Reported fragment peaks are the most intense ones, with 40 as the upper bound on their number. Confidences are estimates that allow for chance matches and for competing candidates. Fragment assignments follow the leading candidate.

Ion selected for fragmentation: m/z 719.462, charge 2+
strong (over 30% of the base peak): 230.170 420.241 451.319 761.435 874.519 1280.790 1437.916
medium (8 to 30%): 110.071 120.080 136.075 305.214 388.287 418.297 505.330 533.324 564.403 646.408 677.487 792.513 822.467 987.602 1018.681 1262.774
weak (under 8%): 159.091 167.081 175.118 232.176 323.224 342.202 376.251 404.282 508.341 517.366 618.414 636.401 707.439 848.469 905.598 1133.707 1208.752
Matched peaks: 451.319 [y(1)], 564.403 [y(2)], 677.487 [y(3)], 792.513 [y(4)], 905.598 [y(5)], 1018.681 [y(6)], 420.241 [b(1)], 533.324 [b(2)], 646.408 [b(3)], 761.435 [b(4)], 874.519 [b(5)], 987.602 [b(6)], 505.330 [a(2)], 618.414 [a(3)], 1437.916 [parent], 342.202 [IID internal], 305.214 [tag ion]
Likeliest peptide: (tmtpro)-DIIDIIK(tmtpro) (speculative); (tmtpro)-DILDLLK(tmtpro) (speculative); (tmtpro)-DLLDLIK(tmtpro) (speculative); (tmtpro)-DLLDIIK(tmtpro) (speculative)
The sequence fits with Ile and with Leu.
Precursor neutral mass: 1436.909 Da

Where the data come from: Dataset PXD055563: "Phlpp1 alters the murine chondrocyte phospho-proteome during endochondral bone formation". organism=Mus musculus. The sample: material: chondrocytes; extract: total protein (unenriched); fraction: 12. Enzymatic digestion was performed using trypsin. Instrument of acquisition: Orbitrap Fusion Lumos.